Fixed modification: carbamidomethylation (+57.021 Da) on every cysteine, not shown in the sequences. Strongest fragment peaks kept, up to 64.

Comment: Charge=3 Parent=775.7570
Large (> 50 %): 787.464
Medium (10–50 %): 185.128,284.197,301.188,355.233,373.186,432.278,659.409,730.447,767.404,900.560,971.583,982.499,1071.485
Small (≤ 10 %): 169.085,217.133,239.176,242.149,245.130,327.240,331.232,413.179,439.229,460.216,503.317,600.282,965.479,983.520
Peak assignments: 331.232 y3, 432.278 y4, 503.317 y5, 659.409 y7, 730.447 y8, 787.464 y9, 900.560 y10, 971.583 y11, 185.128 b2, 284.197 b3, 355.233 b4, 767.404 b7, 982.499 b10, 327.240 a4, 217.133 internal-PF-CO, 242.149 internal-AVA, 245.130 internal-PF, 373.186 internal-PFQ, 413.179 internal-PEW, 460.216 internal-SPFQ
First choice: LAVAPEWGASPFQALGAGVATLAK
Probability correct: 99%
Modified residues: none
Formula: C108H169N27O30
Calculated mass: 2324.2529 Da
Explained intensity: 85%
Species: Chlamydomonas reinhardtii
Measured neutral mass: 2324.249 Da

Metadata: Species sampled: Chlamydomonas reinhardtii. Experimental condition: material: soluble secretome of mating gametes; extract: SDS-PAGE gel slice, tryptic digest. enzyme=trypsin. Instrument = Orbitrap Fusion.